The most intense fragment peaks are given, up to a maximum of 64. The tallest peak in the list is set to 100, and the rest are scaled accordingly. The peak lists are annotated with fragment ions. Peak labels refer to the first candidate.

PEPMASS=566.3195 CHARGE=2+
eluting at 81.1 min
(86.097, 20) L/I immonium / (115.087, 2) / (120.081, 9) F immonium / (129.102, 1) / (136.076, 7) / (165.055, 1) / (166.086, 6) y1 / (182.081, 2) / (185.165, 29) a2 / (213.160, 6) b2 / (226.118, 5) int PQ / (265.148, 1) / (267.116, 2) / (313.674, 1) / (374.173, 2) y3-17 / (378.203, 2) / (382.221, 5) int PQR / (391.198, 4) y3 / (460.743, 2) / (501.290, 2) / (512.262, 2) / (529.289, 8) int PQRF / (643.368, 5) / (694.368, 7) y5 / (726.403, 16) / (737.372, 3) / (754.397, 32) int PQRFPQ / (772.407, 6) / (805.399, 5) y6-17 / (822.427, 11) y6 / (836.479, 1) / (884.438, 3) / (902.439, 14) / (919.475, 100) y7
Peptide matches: {"VLPQRFPQF": "99%"}
PTMs: none; Mass error: +0.7 ppm; Share of listed intensity explained: 77%; From protein: CCR4-NOT transcription complex subunit 4 (CNOT4, O95628); Taxon: Homo sapiens; Residues the ladder does not order: V1-L2, R5-F6, P7-Q8

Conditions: Organism of origin: Homo sapiens. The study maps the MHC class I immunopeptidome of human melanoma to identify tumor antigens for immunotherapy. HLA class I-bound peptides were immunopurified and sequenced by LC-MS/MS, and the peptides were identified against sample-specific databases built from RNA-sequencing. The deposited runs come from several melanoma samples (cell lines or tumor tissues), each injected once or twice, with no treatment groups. Recorded for this sample: extract: MHC class I immunoprecipitated peptides. No protease digestion was performed before the peptides were measured. Instrument: orbitrap.